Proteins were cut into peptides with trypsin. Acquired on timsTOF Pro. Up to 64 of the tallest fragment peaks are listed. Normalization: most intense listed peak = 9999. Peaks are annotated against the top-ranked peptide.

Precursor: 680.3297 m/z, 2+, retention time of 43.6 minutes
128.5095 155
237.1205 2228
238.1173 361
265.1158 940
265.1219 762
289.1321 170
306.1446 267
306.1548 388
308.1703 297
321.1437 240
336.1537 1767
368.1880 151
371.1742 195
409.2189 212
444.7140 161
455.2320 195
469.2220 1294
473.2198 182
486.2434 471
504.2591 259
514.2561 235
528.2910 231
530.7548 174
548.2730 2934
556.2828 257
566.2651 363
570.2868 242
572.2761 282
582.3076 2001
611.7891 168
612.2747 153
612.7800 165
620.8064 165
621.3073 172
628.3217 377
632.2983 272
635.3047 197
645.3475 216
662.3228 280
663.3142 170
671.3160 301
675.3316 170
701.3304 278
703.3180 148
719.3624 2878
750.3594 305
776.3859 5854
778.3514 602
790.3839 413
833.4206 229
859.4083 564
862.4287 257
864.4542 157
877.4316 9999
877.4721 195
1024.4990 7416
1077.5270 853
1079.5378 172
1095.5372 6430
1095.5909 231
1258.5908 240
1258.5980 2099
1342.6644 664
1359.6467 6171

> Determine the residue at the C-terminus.
Arginine, R.

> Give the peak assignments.
mz,ion
306.1548,y2 +MR
469.2220,y3 +Y
582.3076,y4 +I
719.3624,y5 +H
776.3859,y6 +G
877.4316,y7 +T
1024.4990,y8 +F
1095.5372,y9 +A
548.2730,y9^2
1258.5980,y10 +Y
265.1158,b2 +TY
336.1537,b3 +A
778.3514,b7
289.1321,y2-NH3
1077.5270,y9-H2O
620.8064,y10-H2O^2
566.2651,b5-H2O
237.1205,a2
750.3594,a7
671.3160,prec-H2O^2
1359.6467,prec
306.1446,int FTG
308.1703,int GHI
409.2189,int TGHI
621.3073,y10-H2O^2 13C

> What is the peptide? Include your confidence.
TYAFTGHIYMR (prob. 99%)

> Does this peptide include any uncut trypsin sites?
None present.

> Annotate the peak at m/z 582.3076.
That's y4 at m/z 582.3076, in other words the last 4 residues (IYMR), charge 1+.

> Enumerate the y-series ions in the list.
y2, y3, y4, y5, y6, y7, y8, y9 and y10.